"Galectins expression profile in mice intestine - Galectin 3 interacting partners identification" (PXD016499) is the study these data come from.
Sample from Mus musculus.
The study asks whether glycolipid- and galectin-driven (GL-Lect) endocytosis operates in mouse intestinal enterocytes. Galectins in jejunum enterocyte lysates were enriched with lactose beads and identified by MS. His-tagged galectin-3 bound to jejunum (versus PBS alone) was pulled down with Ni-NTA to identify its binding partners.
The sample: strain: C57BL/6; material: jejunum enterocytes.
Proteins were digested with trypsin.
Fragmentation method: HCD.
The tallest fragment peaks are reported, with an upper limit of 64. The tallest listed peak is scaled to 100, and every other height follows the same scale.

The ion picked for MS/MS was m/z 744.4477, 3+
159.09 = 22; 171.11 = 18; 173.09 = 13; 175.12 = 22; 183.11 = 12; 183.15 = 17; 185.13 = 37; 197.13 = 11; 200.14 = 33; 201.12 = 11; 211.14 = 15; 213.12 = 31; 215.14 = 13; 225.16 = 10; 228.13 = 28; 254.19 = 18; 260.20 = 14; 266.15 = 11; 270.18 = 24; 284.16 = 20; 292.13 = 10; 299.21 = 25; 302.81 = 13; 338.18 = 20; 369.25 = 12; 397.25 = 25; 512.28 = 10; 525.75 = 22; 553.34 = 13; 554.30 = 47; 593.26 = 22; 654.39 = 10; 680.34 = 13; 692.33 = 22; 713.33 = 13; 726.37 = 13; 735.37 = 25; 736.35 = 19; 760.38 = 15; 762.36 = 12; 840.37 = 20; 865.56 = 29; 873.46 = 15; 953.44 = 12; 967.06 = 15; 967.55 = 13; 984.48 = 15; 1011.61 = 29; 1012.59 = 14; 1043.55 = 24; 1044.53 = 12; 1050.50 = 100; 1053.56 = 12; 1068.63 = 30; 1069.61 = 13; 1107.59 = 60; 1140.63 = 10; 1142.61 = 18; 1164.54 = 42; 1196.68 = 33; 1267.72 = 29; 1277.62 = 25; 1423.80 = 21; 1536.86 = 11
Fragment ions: y2 (260.20) | y5 (553.34) | y6 (654.39) | y9 (1011.61) | y10 (1068.63) | y12 (1196.68) | y13 (1267.72) | y15 (1423.80) | y16 (1536.86) | y20++ (967.06) | b1 (171.11) | b2 (299.21) | b8 (865.56) | int GVA (228.13) | int PSV-H2O (266.15) | int IGV (270.18) | int PSV (284.16)
Proposed peptide: [+57.0215]-LKPSVIIGVAGAGPLFTHGVIK
ID confidence: 0.80
Competing matches: something else, 0.20
Measured neutral mass: 2230.321 Da